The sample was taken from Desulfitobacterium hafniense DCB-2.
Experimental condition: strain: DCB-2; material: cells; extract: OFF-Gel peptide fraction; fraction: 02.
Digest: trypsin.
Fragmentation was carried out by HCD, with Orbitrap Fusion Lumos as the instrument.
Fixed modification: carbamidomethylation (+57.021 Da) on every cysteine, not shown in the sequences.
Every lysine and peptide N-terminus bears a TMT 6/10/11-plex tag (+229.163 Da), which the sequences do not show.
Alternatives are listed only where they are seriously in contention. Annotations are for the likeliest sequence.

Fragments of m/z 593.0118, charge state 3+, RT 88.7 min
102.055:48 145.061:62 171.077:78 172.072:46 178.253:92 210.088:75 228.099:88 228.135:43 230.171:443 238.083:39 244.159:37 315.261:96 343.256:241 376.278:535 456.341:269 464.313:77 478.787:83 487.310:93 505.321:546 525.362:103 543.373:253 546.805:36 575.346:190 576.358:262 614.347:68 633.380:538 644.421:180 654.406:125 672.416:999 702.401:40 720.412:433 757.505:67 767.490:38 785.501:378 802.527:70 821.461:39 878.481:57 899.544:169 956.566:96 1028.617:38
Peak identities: imm. E 102.055, int(SG) 145.061, int(NG) 172.072, int(LN) 228.135, whole tag 230.171, y2-H2O(2+) 244.159, a1 315.261, b1 343.256, y1 376.278, b2 456.341, y2-H2O 487.310, y2 505.321, b3-H2O 525.362, b3 543.373, y3 576.358, y4 633.380, a4 644.421, b4-H2O 654.406, b4 672.416, y5-H2O 702.401, y5 720.412, a5 757.505, b5-H2O 767.490, b5 785.501, y6 821.461, y7 878.481, b6 899.544, b7 956.566
Top hit: ILSELNGTSGAEK [99%]
Modifications: only the fixed ones
Calculated mass: 1776.0035 Da
Precursor mass error: +5.7 ppm
Cleavages seen: 12 of 12
Order taken from the database: none